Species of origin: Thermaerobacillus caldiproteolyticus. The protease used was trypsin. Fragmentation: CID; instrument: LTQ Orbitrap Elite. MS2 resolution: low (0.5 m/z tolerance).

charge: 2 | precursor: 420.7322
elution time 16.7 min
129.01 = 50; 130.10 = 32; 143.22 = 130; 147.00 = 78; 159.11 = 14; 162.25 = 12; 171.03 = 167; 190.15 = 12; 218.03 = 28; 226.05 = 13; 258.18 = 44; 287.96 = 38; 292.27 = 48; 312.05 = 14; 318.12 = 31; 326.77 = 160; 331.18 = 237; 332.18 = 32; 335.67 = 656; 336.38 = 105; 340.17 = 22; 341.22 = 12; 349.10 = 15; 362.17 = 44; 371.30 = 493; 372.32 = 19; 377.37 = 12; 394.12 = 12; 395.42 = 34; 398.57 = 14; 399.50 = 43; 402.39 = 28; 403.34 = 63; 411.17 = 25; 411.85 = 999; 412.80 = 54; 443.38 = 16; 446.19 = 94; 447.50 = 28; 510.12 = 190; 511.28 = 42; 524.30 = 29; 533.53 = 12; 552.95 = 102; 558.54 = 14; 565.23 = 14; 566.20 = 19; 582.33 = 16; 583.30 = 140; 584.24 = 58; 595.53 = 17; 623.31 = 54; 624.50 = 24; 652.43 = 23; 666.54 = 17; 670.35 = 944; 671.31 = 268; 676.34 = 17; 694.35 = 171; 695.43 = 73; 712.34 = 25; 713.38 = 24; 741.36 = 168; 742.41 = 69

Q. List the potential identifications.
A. VASHDLAK [99%]

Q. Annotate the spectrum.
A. 147.00 (y1), 218.03 (y2), 331.18 (y3), 446.19 (y4), 583.30 (y5), 292.27 (y5^2), 670.35 (y6), 335.67 (y6^2), 741.36 (y7), 371.30 (y7^2), 171.03 (b2), 258.18 (b3), 510.12 (b5), 623.31 (b6), 694.35 (b7), 129.01 (y1-H2O), 326.77 (y6-H2O^2), 143.22 (a2), 411.85 (precursor-H2O^2), 511.28 (b5 13C), 584.24 (y5 13C), 624.50 (b6 13C), 671.31 (y6 13C), 695.43 (b7 13C), 742.41 (y7 13C)

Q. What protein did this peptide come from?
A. Flotillin (HNR31_003644, A0A7V9ZA20), residues 168 to 175.

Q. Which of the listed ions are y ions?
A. y1, y2, y3, y4, y5, y6 and y7.

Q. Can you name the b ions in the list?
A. b2, b3, b5, b6 and b7.